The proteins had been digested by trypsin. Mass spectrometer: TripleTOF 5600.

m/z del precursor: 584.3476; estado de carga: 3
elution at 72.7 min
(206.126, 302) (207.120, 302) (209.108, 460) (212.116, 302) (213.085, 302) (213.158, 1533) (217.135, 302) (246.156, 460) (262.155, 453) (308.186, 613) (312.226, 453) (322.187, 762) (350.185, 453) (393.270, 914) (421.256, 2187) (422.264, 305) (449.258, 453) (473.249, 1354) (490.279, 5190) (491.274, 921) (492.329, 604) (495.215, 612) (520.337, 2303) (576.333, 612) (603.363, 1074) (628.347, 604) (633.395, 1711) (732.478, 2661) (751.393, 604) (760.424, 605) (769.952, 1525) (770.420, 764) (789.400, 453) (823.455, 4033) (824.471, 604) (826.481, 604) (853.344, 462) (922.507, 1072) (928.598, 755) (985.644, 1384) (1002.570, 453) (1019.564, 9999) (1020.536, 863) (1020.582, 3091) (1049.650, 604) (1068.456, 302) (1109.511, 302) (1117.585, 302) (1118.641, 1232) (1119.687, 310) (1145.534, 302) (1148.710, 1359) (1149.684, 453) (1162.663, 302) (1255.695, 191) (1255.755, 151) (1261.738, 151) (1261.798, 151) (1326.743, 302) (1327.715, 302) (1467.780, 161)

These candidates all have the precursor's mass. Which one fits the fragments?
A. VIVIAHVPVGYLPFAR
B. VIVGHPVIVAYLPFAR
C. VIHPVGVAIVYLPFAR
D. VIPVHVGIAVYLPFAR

Result: A, VIVIAHVPVGYLPFAR. For the b and y ions, the match counts are 16 for A, 7 for B, 6 for C and 6 for D.

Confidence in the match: confident, 99%
Marked peaks: b2 = 213.158 | y2 = 246.156 | b3 = 312.226 | internal-IAH = 322.187 | internal-VIAH = 421.256 | y4-NH3 = 473.249 | y4 = 490.279 | y5 = 603.363 | y11 2+ = 628.347 | b7 = 732.478 | y14 2+ = 769.952 | y7 = 823.455 | y15 2+ = 826.481 | y8 = 922.507 | b9 = 928.598 | y9 = 1019.564 | y10 = 1118.641 | y11 = 1255.695 | y12 = 1326.743